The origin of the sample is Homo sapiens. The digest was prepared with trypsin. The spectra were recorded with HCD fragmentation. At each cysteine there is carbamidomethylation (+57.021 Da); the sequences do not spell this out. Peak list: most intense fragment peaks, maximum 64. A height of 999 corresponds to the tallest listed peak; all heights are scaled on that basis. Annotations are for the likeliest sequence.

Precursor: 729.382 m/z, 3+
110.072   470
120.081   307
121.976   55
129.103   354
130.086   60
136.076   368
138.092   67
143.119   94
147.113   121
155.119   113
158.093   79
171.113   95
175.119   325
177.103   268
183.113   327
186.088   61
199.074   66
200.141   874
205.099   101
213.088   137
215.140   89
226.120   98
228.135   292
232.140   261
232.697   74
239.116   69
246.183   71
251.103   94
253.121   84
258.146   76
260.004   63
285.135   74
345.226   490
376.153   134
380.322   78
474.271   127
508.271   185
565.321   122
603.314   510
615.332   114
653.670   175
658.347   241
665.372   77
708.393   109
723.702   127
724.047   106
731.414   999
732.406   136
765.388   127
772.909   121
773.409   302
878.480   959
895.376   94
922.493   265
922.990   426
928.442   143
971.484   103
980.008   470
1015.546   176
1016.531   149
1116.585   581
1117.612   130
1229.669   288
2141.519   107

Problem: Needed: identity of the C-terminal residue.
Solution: Arginine, symbol R.

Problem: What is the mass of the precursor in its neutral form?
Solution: The expression (m/z − 1.00728) × 3 evaluates to 2185.124 Da.

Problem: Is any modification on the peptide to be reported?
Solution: No, none to report.

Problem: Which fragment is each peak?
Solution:
731.414  y6
878.480  y7
200.141  a2
1116.585  y9
603.314  y5
345.226  y3
110.072  Imm-H
980.008  y17++
922.990  y16++ M+1
175.119  y1
120.081  Imm-F
228.135  b2
1229.669  y10
922.493  y16++
232.140  y2
508.271  y8++
1015.546  y8
653.670  y17+++
474.271  y4
723.702  precursor-NH3+++
772.909  y13++
615.332  y10++
708.393  y12++
971.484  y17-NH3++
171.113  internal IG
143.119  internal IG-CO
215.140  internal IT
158.093  y1-NH3
258.146  internal KE
285.135  internal HF
239.116  internal TH

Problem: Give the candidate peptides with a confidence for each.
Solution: NLDGNKESVITHFKEEIGR - 0.99